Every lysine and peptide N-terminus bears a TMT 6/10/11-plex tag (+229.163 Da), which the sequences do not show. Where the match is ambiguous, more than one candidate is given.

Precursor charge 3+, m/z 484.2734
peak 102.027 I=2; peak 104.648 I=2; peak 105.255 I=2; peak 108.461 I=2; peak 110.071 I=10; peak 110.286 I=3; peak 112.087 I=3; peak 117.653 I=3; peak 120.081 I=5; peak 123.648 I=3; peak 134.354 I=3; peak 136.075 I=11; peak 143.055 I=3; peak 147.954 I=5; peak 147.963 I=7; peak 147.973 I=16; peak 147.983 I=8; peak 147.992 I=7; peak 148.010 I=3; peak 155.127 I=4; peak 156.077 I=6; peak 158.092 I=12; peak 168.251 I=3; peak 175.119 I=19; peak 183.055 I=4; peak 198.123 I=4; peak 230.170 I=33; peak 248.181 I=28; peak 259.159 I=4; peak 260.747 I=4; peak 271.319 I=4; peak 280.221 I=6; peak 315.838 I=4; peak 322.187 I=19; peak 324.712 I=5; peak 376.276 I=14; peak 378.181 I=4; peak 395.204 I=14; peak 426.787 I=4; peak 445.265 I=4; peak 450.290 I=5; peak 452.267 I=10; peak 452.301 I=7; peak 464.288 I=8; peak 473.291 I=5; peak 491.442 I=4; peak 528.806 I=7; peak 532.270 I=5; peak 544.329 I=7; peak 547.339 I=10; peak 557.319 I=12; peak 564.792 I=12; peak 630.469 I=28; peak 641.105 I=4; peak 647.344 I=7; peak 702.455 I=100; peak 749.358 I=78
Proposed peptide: KDPQEGYR
Match probability: 95%
Runners-up: none in contention
Chemical formula: C58[13C]8H105N15[15N]2O19 | Monoisotopic mass: 1449.7982 Da | Protein: ATP-dependent RNA helicase DHX8 (DHX8, A0A8C0LYS1) | Location: 1114-1121 | Order taken from the database: K1-D2, P3-Q4
Peaks accounted for:
m/z 112.087: immonium R-NH3
m/z 136.075: immonium Y
m/z 158.092: y1-NH3
m/z 175.119: y1
m/z 230.170: whole tag
m/z 378.181: y3-NH3
m/z 395.204: y3
m/z 464.288: b4^2
m/z 528.806: b5^2
m/z 557.319: b6^2
m/z 702.455: b2
m/z 749.358: y6

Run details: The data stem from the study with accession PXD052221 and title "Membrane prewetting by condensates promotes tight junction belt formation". The sample is from Canis lupus familiaris. APEX2 biotin-phenol labelling, SP3 digestion with trypsin, TMT10plex labelling, high-pH fractionation into 6 fractions, nanoLC on Orbitrap Fusion Lumos, data-dependent acquisition. Proteolysis was carried out with trypsin. For these measurements the instrument was Orbitrap Fusion Lumos.